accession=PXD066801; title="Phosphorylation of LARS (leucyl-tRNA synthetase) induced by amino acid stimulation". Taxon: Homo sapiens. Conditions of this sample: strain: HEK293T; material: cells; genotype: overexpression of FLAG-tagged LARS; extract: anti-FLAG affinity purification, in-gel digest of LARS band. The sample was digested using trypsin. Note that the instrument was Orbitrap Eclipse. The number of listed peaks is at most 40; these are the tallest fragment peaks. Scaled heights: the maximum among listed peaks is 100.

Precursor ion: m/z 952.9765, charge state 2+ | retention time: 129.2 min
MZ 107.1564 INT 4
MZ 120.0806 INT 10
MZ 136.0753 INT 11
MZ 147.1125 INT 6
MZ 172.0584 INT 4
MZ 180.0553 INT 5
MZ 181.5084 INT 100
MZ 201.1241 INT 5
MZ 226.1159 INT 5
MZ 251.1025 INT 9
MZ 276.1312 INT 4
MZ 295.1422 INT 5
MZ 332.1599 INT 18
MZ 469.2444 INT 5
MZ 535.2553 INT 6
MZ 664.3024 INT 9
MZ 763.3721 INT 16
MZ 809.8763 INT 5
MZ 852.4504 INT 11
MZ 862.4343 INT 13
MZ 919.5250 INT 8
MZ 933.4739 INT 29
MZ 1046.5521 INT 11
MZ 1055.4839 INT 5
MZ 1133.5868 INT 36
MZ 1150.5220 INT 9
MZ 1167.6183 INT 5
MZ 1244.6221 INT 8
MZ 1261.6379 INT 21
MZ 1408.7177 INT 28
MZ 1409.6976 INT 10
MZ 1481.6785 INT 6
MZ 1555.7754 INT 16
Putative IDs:
- YSVFFQSLAVVEQEMK: confident, 99%
Modifications: none; Calculated mass: 1903.9390 Da; Error: -0.3 ppm; Bonds covered: 12 of 15; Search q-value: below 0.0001; Neutral mass: 1903.938 Da; Order taken from the database: Y1-S2, Q13-M15
Peak identities: F immonium = 120.0806, Y immonium = 136.0753, y1 = 147.1125, int(SL) = 201.1241, b2 = 251.1025, int(FF) = 295.1422, b3-H2O = 332.1599, y4 = 535.2553, y5 = 664.3024, y6 = 763.3721, y7 = 862.4343, y8 = 933.4739, y9 = 1046.5521, y10 = 1133.5868, y11-NH3 = 1244.6221, y11 = 1261.6379, y12 = 1408.7177, y13 = 1555.7754